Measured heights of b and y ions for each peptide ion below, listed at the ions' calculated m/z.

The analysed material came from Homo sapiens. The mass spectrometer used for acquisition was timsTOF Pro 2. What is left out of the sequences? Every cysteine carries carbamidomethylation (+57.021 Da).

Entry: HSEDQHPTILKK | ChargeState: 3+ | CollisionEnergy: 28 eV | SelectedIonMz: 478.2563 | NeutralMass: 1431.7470
#	M/Z	RA	Ion
1	275.208	58	y2+
2	469.168	73	b4+
3	501.376	100	y4+
4	523.239	56	b9++
5	540.314	83	y9++
6	597.226	77	b5+
7	602.424	51	y5+
8	699.476	78	y6+
9	734.285	22	b6+
10	1045.470	20	b9+
11	1158.554	65	b10+

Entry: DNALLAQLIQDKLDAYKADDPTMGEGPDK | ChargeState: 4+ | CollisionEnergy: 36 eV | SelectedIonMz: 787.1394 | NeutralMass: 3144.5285
#	M/Z	RA	Ion
1	230.077	33	b2+
2	301.114	84	b3+
3	414.198	100	b4+
4	416.214	37	y4+
5	527.282	69	b5+
6	598.320	44	b6+
7	602.278	44	y6+
8	733.319	43	y7+
9	762.338	42	y14++
10	797.856	38	y15++
11	834.366	52	y8+
12	839.462	33	b8+
13	931.419	52	y9+
14	952.546	16	b9+
15	1046.446	6	y10+
16	1097.502	39	y20++
17	1108.066	71	b20++
18	1154.044	40	y21++
19	1161.473	30	y11+
20	1210.586	47	y22++
21	1232.510	15	y12+
22	1310.134	33	y24++
23	1360.605	30	y13+

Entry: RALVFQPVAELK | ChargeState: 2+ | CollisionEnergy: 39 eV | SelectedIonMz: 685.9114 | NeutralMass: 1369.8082
#	M/Z	RA	Ion
1	260.197	51	y2+
2	389.239	30	y3+
3	440.298	19	b4+
4	460.277	69	y4+
5	559.345	42	y5+
6	587.366	51	b5+
7	656.398	100	y6+
8	715.425	78	b6+
9	784.456	20	y7+
10	812.478	30	b7+
11	911.546	43	b8+
12	931.525	41	y8+
13	982.583	56	b9+
14	1111.626	45	b10+
15	1224.710	43	b11+

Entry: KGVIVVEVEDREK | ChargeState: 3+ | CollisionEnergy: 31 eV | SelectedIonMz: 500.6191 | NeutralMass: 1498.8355
#	M/Z	RA	Ion
1	388.201	49	y6++
2	398.276	35	b4+
3	432.257	54	y3+
4	452.722	51	y7++
5	497.345	100	b5+
6	547.283	64	y4+
7	551.791	53	y9++
8	596.413	69	b6+
9	608.333	53	y10++
10	657.867	53	y11++
11	676.326	68	y5+
12	677.372	60	b12++
13	686.378	34	y12++
14	725.456	59	b7+
15	775.394	62	y6+
16	904.437	77	y7+
17	1003.505	39	y8+
18	1102.574	45	y9+